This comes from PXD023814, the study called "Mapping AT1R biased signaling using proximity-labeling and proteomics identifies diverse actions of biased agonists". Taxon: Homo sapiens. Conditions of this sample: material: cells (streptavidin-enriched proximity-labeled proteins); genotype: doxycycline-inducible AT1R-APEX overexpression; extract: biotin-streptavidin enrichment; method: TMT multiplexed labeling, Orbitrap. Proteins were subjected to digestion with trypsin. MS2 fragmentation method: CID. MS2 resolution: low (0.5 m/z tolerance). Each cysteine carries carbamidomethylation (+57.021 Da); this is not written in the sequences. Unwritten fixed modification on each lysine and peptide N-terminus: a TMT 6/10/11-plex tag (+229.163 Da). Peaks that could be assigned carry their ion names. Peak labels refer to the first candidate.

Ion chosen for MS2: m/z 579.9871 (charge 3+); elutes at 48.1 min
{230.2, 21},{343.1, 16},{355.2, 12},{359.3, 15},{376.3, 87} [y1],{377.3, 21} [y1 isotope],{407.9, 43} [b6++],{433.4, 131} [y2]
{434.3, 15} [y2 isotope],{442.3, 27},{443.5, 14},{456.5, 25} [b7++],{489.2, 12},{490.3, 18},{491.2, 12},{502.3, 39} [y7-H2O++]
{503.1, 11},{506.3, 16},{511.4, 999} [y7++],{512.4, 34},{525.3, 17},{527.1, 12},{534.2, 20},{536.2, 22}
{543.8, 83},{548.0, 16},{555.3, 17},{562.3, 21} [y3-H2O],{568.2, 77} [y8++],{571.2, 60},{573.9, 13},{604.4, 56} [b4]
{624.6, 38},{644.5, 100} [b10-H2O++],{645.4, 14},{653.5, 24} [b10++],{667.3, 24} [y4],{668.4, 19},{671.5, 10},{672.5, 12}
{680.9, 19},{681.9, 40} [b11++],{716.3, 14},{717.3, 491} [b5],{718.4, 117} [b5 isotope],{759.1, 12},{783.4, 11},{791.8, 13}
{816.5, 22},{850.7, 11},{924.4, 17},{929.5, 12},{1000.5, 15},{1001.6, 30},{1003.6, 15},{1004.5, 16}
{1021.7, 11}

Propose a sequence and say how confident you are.
GSMVLPPCSFGK
Confidence: high
Not ruled out: none

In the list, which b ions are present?
b4, b5, b6, b7, b10 and b11.

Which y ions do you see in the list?
y1, y2, y4, y7 and y8.

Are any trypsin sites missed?
None.

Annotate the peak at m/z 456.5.
Peak m/z 456.5 -> b7++: the first 7 residues (GSMVLPP), charge 2+.